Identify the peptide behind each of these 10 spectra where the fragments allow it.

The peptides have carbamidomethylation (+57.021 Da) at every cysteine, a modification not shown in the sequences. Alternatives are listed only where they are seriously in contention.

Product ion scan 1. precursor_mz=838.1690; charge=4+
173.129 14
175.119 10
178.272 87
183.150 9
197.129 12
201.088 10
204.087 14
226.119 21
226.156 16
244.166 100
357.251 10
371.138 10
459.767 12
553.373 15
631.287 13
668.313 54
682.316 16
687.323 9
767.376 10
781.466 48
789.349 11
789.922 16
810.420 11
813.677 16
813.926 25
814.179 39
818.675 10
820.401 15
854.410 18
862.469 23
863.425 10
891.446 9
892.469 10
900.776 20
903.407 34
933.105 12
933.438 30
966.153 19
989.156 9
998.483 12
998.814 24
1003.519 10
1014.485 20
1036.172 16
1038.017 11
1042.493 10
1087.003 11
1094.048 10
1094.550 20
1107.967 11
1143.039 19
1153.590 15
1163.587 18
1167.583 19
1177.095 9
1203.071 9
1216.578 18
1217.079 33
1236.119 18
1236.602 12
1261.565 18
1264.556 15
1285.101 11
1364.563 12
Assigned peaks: none
Best match: no reliable match
Observed mass: 3348.647 Da

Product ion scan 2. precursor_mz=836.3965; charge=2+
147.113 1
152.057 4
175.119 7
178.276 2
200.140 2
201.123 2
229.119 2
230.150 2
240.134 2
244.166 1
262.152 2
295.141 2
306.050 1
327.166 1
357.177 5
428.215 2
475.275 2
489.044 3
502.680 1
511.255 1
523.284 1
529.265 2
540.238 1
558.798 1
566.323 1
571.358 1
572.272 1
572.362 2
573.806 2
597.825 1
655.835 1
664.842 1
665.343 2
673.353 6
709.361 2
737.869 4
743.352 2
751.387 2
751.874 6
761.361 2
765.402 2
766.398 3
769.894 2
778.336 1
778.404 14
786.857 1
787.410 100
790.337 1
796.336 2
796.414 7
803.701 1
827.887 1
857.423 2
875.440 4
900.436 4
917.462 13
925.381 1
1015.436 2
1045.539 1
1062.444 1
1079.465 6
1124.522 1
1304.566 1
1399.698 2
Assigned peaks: 175.119 -> y1, 475.275 -> y4, 751.387 -> y6, 1015.436 -> y8, 572.272 -> y9++, 786.857 -> y13++, 229.119 -> b2, 357.177 -> b3, 428.215 -> b4, 529.265 -> b5, 917.462 -> y8-H3PO4, 523.284 -> y9-H3PO4++, 573.806 -> y10-H3PO4++, 673.353 -> y12-H3PO4++, 737.869 -> y13-H3PO4++, 511.255 -> b5-H2O, 1399.698 -> b13-H3PO4, 201.123 -> a2, 787.410 -> prec-H3PO4++, 827.887 -> prec-NH3++, 230.150 -> TK internal
Best match: VEQATKPS[Phospho]FESGRR
Reliability: very likely, 95%
Formula: C67H111N22O26P | Backbone bonds with an ion: 9 of 13 | Observed mass: 1670.778 Da | Residues the ladder does not order: P7-S8, F9-E10, S11-R13

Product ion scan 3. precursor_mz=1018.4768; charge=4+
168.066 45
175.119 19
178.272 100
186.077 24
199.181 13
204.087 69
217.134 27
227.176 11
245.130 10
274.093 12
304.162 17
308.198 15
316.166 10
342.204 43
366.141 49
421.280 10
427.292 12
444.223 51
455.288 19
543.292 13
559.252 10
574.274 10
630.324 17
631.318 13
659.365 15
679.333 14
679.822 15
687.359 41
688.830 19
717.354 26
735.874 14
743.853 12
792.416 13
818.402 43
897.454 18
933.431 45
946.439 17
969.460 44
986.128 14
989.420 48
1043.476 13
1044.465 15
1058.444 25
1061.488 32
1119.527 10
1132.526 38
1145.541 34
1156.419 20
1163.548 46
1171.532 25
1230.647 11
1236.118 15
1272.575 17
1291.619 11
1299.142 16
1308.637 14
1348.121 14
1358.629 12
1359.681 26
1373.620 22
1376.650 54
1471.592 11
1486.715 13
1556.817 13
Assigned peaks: none
Best match: not identified
Observed mass: 4069.878 Da

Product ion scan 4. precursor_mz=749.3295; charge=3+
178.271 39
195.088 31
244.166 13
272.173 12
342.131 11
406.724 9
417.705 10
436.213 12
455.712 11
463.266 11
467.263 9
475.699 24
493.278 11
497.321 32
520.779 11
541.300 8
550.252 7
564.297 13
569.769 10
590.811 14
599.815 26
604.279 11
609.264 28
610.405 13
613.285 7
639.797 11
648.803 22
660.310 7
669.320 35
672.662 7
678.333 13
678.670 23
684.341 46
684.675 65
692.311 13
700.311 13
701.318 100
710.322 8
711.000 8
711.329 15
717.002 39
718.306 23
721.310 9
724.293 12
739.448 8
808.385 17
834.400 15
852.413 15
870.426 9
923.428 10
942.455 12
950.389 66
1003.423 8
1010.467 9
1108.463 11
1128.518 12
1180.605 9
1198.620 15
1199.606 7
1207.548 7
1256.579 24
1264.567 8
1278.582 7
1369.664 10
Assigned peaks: none
Best match: unidentified
Observed mass: 2244.967 Da

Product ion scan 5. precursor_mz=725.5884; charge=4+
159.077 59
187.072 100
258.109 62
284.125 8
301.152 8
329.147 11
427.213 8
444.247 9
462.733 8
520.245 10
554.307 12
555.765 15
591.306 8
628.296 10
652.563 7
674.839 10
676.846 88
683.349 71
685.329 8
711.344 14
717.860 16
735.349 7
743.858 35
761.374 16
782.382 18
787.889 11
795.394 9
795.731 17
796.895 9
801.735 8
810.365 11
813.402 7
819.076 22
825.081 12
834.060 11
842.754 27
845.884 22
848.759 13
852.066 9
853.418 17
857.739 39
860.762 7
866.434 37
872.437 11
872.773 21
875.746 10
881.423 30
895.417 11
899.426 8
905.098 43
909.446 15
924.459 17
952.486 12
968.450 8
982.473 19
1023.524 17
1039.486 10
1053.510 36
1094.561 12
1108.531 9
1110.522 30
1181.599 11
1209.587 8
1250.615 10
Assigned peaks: 554.307 -> y5, 683.349 -> y6, 982.473 -> y9, 1053.510 -> y10, 1181.599 -> y11, 591.306 -> y11++, 810.365 -> y15++, 845.884 -> y16++, 895.417 -> y17++, 834.060 -> y24+++, 857.739 -> y25+++, 881.423 -> y26+++, 905.098 -> y27+++, 711.344 -> y28++++, 187.072 -> b2, 258.109 -> b3, 329.147 -> b4, 685.329 -> b7, 782.382 -> b8, 968.450 -> b10, 1039.486 -> b11, 520.245 -> b11++, 1110.522 -> b12, 555.765 -> b12++, 1209.587 -> b13, 674.839 -> y13-NH3++, 717.860 -> y14-H3PO4++, 761.374 -> y15-H3PO4++, 796.895 -> y16-H3PO4++, 159.077 -> a2, 301.152 -> a4, 284.125 -> PGE internal
Best match: GEAAAERPGEAAVASS[Phospho]PSKANGQENGHVK
Reliability: likely, 80%
Other candidates: GEAAAERPGEAAVASSPS[Phospho]KANGQENGHVK (long shot, 15%)
Positional isomers that this scan does not fully resolve.
Observed mass: 2898.324 Da

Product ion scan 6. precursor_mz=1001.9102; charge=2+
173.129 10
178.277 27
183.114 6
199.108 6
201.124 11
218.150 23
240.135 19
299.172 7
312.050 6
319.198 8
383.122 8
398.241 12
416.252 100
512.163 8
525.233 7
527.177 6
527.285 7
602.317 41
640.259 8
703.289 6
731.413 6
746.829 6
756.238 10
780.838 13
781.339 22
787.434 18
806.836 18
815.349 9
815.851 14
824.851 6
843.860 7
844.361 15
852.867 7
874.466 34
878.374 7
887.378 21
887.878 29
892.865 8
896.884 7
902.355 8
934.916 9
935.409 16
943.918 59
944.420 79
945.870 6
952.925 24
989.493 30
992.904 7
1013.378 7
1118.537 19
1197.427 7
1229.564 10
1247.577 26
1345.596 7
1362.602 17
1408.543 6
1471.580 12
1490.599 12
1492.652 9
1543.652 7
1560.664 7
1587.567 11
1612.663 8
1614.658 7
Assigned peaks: 218.150 -> y2, 319.198 -> y3, 416.252 -> y4, 602.317 -> y6, 787.434 -> y8, 874.466 -> y9, 989.493 -> y10, 1118.537 -> y11, 1247.577 -> y12, 1362.602 -> y13, 201.124 -> b2, 1587.567 -> b15, 398.241 -> y4-H2O, 527.285 -> y5-H2O, 1229.564 -> y12-H2O, 1560.664 -> y15-H3PO4, 780.838 -> y15-H3PO4++, 852.867 -> y17-H3PO4++, 183.114 -> b2-H2O, 240.135 -> b3-H2O, 173.129 -> a2, 952.925 -> prec-H3PO4++, 992.904 -> prec-H2O++, 199.108 -> PT internal, 781.339 -> y15-H3PO4++ isotope
Best match: LSGSS[Phospho]EDEEDSGKGEPTAK
Reliability: likely, 80%
Other candidates: LSGS[Phospho]SEDEEDSGKGEPTAK (long shot, 15%)
Positional isomers that this scan does not fully resolve.
Observed mass: 2001.806 Da

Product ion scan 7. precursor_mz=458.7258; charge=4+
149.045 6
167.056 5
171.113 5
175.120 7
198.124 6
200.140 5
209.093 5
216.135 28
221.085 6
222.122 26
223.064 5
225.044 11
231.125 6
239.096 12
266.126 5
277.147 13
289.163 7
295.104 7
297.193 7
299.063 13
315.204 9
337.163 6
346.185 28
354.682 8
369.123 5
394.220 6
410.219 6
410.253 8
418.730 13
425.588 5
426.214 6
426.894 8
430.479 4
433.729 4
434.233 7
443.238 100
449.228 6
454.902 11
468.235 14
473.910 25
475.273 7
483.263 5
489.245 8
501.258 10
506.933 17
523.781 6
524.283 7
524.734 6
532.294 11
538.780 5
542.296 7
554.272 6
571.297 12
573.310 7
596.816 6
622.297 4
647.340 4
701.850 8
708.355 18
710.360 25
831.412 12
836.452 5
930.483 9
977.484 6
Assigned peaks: 175.120 -> y1, 289.163 -> y3, 346.185 -> y4, 443.238 -> y5, 222.122 -> y5++, 571.297 -> y6, 708.355 -> y7, 354.682 -> y7++, 836.452 -> y8, 418.730 -> y8++, 475.273 -> y9++, 532.294 -> y10++, 596.816 -> y11++, 647.340 -> y12++, 216.135 -> b2, 315.204 -> b3, 426.214 -> y5-NH3, 554.272 -> y6-NH3, 410.219 -> y8-NH3++, 523.781 -> y10-NH3++, 710.360 -> y14-H3PO4++, 198.124 -> b2-H2O, 297.193 -> b3-H2O, 542.296 -> b6-H3PO4, 622.297 -> b11-H2O++, 434.233 -> prec-H3PO4++++, 266.126 -> HQ internal, 394.220 -> KHQ internal, 524.283 -> y10-NH3++ isotope
Best match: SKVGS[Phospho]TENIKHQPGGGR
Reliability: very likely, 85%
Other candidates: SKVGST[Phospho]ENIKHQPGGGR (long shot, 10%)
Positional isomers that this scan does not fully resolve.
Formula: C72H123N26O28P | Backbone bonds with an ion: 13 of 16 | Observed mass: 1830.874 Da | Residues the ladder does not order: S1-K2, G4-S5

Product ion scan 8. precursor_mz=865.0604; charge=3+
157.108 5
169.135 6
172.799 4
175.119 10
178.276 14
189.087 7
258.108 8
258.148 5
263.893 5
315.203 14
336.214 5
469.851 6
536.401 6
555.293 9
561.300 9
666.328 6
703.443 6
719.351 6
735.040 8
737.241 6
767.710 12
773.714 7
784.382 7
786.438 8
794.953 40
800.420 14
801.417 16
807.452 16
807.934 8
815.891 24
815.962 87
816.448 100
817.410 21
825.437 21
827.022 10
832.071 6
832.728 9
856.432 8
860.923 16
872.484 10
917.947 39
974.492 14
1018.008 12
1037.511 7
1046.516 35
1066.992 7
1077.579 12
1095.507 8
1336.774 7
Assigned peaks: 175.119 -> y1, 561.300 -> y5, 1066.992 -> y18++, 1095.507 -> y19++, 189.087 -> b2, 157.108 -> y1-H2O, 719.351 -> y12-H3PO4++, 817.410 -> y14-H3PO4++, 860.923 -> y15-H3PO4++, 917.947 -> y16-H3PO4++, 974.492 -> y17-H3PO4++, 1018.008 -> y18-H3PO4++, 1046.516 -> y19-H3PO4++, 258.108 -> b3-H2O, 258.148 -> GSI internal
Best match: STSQGSINSPVYSRHS[Phospho]YTPTTSR
Reliability: toss-up, 50%
Other candidates: STSQGSINSPVYS[Phospho]RHSYTPTTSR (long shot, 30%); STSQGSINSPVYSRHSYT[Phospho]PTTSR (long shot, 15%)
Positional isomers that this scan does not fully resolve.
Observed mass: 2592.159 Da

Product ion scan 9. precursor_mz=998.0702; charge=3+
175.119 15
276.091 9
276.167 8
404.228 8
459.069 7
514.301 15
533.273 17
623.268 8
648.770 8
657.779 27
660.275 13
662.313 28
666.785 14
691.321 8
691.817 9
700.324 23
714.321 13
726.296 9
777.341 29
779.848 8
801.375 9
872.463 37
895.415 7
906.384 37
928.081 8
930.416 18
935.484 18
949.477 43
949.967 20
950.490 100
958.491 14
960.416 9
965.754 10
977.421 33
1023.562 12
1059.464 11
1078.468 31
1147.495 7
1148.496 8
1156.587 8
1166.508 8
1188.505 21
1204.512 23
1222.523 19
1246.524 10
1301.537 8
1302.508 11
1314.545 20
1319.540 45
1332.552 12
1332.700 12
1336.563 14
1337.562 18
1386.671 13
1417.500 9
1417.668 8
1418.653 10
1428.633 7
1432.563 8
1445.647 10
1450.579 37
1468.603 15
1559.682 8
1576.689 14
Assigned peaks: 175.119 -> y1, 276.167 -> y2, 404.228 -> y3, 533.273 -> y4, 662.313 -> y5, 777.341 -> y6, 906.384 -> y7, 977.421 -> y8, 1078.468 -> y9, 1222.523 -> y11, 1336.563 -> y12, 1432.563 -> y24++, 801.375 -> b6, 930.416 -> b7, 1059.464 -> b8, 1188.505 -> b9, 623.268 -> b10++, 1147.495 -> y10-H2O, 1204.512 -> y11-H2O, 1319.540 -> y12-NH3, 660.275 -> y12-NH3++, 1450.579 -> y13-NH3, 1314.545 -> b11-H3PO4, 657.779 -> b11-H3PO4++, 714.321 -> b12-H3PO4++, 779.848 -> b13-H3PO4++, 1148.496 -> y10-H2O isotope, 1337.562 -> y12 isotope
Best match: KREEEEEEEGS[Phospho]IMNGSTAEDEEQTR
Reliability: toss-up, 60%
Other candidates: KREEEEEEEGSIMNGS[Phospho]TAEDEEQTR (toss-up, 40%)
Positional isomers that this scan does not fully resolve.
Observed mass: 2991.189 Da

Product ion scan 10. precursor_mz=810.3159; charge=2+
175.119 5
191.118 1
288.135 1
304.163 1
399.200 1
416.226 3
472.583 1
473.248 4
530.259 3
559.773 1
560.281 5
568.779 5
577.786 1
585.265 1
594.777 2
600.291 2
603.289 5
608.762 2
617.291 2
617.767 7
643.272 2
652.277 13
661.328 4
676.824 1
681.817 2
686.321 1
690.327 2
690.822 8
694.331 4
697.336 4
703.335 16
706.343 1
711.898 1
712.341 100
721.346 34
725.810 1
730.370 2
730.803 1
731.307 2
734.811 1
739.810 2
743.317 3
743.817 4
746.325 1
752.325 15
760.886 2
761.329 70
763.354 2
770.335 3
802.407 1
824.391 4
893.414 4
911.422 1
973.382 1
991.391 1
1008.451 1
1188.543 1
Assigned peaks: 175.119 -> y1, 416.226 -> y4, 473.248 -> y5, 560.281 -> y6, 661.328 -> y7, 824.391 -> y8, 991.391 -> y9, 617.767 -> y11++, 399.200 -> y4-NH3, 893.414 -> y9-H3PO4, 973.382 -> y9-H2O, 568.779 -> y11-H3PO4++, 608.762 -> y11-H2O++, 652.277 -> y12-H3PO4++, 725.810 -> y13-H3PO4++, 288.135 -> b3-H3PO4, 191.118 -> a2, 761.329 -> prec-H3PO4++
Best match: AFS[Phospho]SRS[Phospho]YTSGPGSR
Reliability: likely, 70%
Other candidates: AFS[Phospho]S[Phospho]RSYTSGPGSR (long shot, 20%); AFSS[Phospho]RS[Phospho]YTSGPGSR (long shot, 5%)
Positional isomers that this scan does not fully resolve.
Observed mass: 1618.617 Da

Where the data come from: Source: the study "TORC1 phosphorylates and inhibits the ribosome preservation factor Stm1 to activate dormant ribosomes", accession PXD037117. The study covers Saccharomyces cerevisiae and Homo sapiens. Mass spectrometer used: Orbitrap Fusion Lumos.